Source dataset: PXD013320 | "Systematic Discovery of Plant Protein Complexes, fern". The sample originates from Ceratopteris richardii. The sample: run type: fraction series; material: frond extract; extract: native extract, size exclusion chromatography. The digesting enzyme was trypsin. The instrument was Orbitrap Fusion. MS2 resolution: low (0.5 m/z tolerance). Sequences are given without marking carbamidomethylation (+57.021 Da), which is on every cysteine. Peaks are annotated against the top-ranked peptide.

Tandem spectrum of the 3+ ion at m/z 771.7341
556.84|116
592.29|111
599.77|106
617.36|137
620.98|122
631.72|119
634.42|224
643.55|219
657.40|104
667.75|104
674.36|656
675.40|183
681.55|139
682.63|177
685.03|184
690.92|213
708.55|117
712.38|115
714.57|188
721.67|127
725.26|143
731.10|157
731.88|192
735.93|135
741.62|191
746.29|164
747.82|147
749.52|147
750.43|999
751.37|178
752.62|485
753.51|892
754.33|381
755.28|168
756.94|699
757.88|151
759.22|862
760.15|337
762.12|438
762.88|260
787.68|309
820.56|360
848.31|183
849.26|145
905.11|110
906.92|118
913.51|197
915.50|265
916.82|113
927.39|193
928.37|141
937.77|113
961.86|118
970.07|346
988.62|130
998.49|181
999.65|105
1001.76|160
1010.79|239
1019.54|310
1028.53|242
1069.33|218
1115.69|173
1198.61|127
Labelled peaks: 617.36 [y5], 674.36 [y6], 915.50 [y8], 1028.53 [y9], 1115.69 [y10], 750.43 [y14++], 927.39 [b8], 998.49 [b9], 1198.61 [b11], 599.77 [b11++], 643.55 [b12++], 820.56 [b15++], 913.51 [b17++], 970.07 [b18++], 1019.54 [b19++ or y19++], 675.40 [y6 isotope], 928.37 [b8 isotope], 999.65 [b9 isotope]
Best hit: M[+15.9949]EPTPIELAAESLQLGELVEK (98%)
Share of listed intensity explained: 33%
Backbone bonds with an ion: 10 of 20
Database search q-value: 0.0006
Taxon: Ceratopteris richardii
Neutral mass: 2312.180 Da